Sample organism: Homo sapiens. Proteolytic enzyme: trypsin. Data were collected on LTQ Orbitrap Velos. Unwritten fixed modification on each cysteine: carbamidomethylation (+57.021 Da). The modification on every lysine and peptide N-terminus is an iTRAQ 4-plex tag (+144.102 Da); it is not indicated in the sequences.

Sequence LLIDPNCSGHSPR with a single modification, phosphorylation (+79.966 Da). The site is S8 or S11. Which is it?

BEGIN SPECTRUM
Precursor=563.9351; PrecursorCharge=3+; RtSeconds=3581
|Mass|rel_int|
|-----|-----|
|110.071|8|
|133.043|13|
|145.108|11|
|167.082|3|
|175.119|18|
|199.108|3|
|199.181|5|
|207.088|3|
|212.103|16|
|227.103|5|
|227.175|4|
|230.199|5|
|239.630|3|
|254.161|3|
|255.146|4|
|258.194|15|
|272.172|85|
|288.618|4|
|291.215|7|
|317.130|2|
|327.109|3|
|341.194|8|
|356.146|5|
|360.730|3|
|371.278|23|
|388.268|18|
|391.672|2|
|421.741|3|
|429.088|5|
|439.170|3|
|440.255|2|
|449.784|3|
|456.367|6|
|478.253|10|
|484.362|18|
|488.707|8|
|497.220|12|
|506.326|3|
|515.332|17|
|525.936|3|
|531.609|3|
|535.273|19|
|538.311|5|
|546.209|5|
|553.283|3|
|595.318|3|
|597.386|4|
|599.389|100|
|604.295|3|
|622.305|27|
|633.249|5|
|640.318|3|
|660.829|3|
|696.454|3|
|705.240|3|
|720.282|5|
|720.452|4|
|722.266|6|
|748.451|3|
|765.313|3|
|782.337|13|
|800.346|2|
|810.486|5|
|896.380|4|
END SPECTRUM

Position of the modification: S11. Written out: LLIDPNCSGHS(ph)PR. S11 accounts for y4^2 at 288.618, y3 at 439.170 and y5 at 633.249, which S8 cannot do.

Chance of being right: 99%
Fragment ions: 110.071: imm(H), 133.043: imm(C(cam)), 145.108: intact tag, 175.119: y1, 199.181: int. LI-CO, 212.103: int. PN, 227.175: int. LI, 230.199: a1, 239.630: y4-H3PO4^2, 254.161: y2-H2O, 255.146: y2-NH3, 258.194: b1, 272.172: y2, 288.618: y4^2, 317.130: y5^2, 341.194: y3-H3PO4, 371.278: b2, 391.672: y7-H3PO4^2, 439.170: y3, 456.367: a3, 478.253: y4-H3PO4, 484.362: b3, 497.220: y9-H3PO4^2, 535.273: y5-H3PO4, 546.209: y9^2, 599.389: b4, 622.305: y6-H3PO4, 633.249: y5, 660.829: b11-H3PO4^2, 720.282: y6, 782.337: y7-H3PO4, 810.486: b6, 896.380: y8-H3PO4